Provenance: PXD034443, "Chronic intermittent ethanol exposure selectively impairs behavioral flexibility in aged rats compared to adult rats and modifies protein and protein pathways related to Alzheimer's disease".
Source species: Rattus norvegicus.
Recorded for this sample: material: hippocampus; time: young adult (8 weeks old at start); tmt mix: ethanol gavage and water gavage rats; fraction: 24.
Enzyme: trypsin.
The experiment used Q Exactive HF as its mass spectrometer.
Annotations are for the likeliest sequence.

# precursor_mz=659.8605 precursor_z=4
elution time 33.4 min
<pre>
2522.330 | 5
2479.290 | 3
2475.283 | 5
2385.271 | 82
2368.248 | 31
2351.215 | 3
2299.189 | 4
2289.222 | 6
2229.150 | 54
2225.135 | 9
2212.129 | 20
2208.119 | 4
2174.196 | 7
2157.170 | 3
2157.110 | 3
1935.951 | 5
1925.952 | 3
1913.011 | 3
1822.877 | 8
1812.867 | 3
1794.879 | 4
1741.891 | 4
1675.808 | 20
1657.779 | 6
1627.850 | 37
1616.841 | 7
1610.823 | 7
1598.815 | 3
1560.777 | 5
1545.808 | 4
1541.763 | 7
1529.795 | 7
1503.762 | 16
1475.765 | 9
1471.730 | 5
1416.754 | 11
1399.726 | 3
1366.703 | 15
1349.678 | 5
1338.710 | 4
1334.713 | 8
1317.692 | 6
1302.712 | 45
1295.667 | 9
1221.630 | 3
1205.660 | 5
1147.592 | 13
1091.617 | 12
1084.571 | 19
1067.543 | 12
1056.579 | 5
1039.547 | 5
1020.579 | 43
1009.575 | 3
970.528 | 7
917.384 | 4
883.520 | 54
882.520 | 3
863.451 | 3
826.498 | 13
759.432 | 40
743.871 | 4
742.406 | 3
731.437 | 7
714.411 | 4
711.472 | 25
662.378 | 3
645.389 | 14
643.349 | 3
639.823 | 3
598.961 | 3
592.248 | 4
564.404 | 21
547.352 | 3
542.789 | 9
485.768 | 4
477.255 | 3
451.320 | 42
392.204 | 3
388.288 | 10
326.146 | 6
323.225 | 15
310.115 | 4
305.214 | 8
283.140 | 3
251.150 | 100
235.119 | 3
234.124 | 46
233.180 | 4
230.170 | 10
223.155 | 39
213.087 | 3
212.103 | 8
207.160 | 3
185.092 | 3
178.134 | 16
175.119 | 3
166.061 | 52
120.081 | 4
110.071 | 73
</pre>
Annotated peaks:
immonium H	110.071
immonium F	120.081
int PD-CO	185.092
int NP	212.103
int PD	213.087
a2	223.155
int HP	235.119
b2	251.150
int PNA	283.140
intact tag	305.214
int HGD	310.115
int NPN	326.146
y1	451.320
int K(tmtpro)N	547.352
y2	564.404
int PNAHGD	592.248
y9-NH3 2+	643.349
int PDK(tmtpro)	645.389
int DK(tmtpro)N	662.378
y3	711.472
int PDK(tmtpro)N	759.432
y4	826.498
y5	883.520
int PDK(tmtpro)NPN	970.528
b6	1009.575
y6	1020.579
y7	1091.617
y8	1205.660
y9	1302.712
b9-NH3	1317.692
b9	1334.713
y10-NH3	1399.726
y10	1416.754
b11	1545.808
y12-NH3	1610.823
b12	1616.841
y12	1627.850
y13	1741.891
b15	1925.952
y14-NH3	2157.170
y14	2174.196
y15	2289.222
y16-H2O	2368.248
Peptide: LHPDK(tmtpro)NPNNPNAHGDFLK(tmtpro) (firm, 99%)
Calculated monoisotopic mass: 2635.4116 Da | Error: +0.5 ppm | Explained intensity: 55% | Cleavages seen: 15 of 17 | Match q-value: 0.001 | Source protein: DnaJ homolog subfamily C member 10 (Dnajc10, Q498R3) | Position in protein: 62-79 | Measured neutral mass: 2635.413 Da | Order not shown by the fragments: L1-H2, P7-N8